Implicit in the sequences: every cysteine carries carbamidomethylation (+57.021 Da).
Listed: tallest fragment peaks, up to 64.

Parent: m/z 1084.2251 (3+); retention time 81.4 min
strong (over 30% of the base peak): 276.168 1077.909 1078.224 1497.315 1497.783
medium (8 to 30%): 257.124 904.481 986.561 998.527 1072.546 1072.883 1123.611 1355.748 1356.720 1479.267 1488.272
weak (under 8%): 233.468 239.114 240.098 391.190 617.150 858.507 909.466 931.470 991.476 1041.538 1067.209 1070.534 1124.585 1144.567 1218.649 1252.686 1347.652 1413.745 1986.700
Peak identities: y2 (276.17) | y3 (391.19) | y7 (858.51) | y8 (986.56) | y9 (1123.61) | y10 (1252.69) | y25^2+ (1413.75) | y27^2+ (1497.78) | y28^3+ (1041.54) | b2 (257.12) | b9 (909.47) | b27^2+ (1488.27) | b2-18 (239.11) | b2-17 (240.10) | b12-18 (1144.57) | b19-17^2+ (991.48) | b27-18^2+ (1479.27) | precursor-18^3+ (1078.22)
Proposed peptide: QQPADAAARPGVHETLNEIQ[+0.9840]HQLQLLDTR, toss-up, 55% or QQPADAAARPGVHETLN[+0.9840]EIQHQLQLLDTR, long shot, 30% or something unlisted, long shot, 15%
Species: Homo sapiens

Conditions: Organism of origin: Homo sapiens. Sample conditions: material: lung tissue; clinical group: adjacent non-malignant lung tissue; method: nanoLC-MS/MS, Q Exactive Plus, data-dependent, label-free. Protein digestion was performed with trypsin. The experiment used HCD for fragmentation.